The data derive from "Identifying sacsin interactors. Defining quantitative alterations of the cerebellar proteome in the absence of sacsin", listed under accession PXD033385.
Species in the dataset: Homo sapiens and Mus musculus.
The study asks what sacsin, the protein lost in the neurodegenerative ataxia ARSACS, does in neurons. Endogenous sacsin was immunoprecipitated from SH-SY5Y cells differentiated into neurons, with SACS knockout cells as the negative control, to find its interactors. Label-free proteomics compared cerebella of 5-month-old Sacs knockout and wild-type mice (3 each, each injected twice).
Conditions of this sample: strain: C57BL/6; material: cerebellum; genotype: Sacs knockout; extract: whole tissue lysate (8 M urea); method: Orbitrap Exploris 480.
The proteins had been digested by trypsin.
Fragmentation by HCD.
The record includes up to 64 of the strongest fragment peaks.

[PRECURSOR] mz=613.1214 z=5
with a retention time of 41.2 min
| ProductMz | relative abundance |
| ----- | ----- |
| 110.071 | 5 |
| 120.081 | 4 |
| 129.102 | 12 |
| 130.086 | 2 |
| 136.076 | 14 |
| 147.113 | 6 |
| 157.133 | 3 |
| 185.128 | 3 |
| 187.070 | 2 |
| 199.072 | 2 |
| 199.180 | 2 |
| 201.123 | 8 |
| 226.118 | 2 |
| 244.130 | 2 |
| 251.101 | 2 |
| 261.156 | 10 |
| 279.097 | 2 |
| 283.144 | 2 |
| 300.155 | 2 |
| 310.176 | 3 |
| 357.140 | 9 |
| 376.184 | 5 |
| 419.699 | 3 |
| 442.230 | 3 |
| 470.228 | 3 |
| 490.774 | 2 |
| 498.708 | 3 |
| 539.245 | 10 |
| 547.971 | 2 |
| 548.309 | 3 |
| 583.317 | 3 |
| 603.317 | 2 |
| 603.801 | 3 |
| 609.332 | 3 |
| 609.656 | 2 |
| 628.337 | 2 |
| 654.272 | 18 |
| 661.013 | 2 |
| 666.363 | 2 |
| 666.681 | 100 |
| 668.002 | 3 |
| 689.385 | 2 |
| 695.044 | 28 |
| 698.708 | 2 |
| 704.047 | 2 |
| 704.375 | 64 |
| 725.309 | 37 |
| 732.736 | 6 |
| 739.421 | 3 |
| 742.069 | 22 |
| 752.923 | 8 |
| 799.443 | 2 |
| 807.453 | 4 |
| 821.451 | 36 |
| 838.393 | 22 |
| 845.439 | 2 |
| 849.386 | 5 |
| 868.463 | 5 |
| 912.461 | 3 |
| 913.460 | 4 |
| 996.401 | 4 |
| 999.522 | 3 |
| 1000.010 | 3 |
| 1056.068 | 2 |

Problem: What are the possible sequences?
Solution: GRSPGQLQRPTGVAVHPSGDIIIADYDNK
Confidence: very strong, 99%

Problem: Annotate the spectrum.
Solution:
110.07  H immonium
129.10  y1-H2O
130.09  y1-NH3
136.08  Y immonium
147.11  y1
157.13  internal-IA-CO
185.13  internal-IA
187.07  internal-AD
244.13  y2-NH3
251.10  internal-DY-CO
261.16  y2
279.10  internal-DY
283.14  b6-H2O++
300.16  internal-IAD
357.14  internal-PSGD
376.18  y3
419.70  y7++
470.23  internal-PSGDI
490.77  b9++
539.25  y4
547.97  b16+++
548.31  b16+++ isotope
609.33  b18+++
609.66  y17+++
628.34  b19+++
654.27  y5
666.68  b20+++
704.38  b21+++
725.31  y6
742.07  b22+++
752.92  b15++
821.45  b16++
838.39  y7
999.52  b20++
1056.07  b21++

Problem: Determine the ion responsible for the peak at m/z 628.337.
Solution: The ion b19+++ gives the peak at m/z 628.337; it corresponds to the first 19 residues (GRSPGQLQRPTGVAVHPSG), charge 3+.

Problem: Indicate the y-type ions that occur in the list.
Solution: y1, y2, y3, y4, y5, y6, y7 and y17.

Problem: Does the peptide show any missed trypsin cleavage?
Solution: 1 left uncut: after R2.